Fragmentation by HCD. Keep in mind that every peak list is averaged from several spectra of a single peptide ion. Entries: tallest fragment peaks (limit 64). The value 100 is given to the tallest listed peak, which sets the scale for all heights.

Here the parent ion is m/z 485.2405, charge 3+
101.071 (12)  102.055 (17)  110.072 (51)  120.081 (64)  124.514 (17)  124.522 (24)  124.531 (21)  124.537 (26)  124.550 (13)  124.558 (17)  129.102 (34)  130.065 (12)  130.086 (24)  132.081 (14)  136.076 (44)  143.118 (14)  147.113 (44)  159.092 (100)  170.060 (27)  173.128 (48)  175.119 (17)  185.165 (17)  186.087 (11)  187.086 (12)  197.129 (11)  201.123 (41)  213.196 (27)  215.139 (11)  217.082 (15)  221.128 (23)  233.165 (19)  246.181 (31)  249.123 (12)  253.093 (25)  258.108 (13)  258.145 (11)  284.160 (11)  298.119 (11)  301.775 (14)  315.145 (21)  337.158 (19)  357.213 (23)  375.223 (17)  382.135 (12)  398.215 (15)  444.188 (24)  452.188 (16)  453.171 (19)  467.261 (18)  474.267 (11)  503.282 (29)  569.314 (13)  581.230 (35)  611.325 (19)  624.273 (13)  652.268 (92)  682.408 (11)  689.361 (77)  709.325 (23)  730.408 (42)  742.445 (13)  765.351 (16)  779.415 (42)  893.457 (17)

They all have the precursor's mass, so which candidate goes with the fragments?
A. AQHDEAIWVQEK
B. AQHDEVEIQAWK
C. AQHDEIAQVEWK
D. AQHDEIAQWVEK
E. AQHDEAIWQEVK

Answer: E, AQHDEAIWQEVK.

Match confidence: 0.99
Marked peaks: y1 at 147.113; y2 at 246.181; y3 at 375.223; y4 at 503.282; y5 at 689.361; b3 at 337.158; b4 at 452.188; b5 at 581.230; b6 at 652.268; b7 at 765.351; y1-H2O at 129.102; y1-NH3 at 130.086; y3-H2O at 357.213; a6 at 624.273; internal HDE at 382.135; internal WQE at 444.188; internal HDEA at 453.171; imm(Q) at 101.071; imm(E) at 102.055; imm(H) at 110.072; imm(W) at 159.092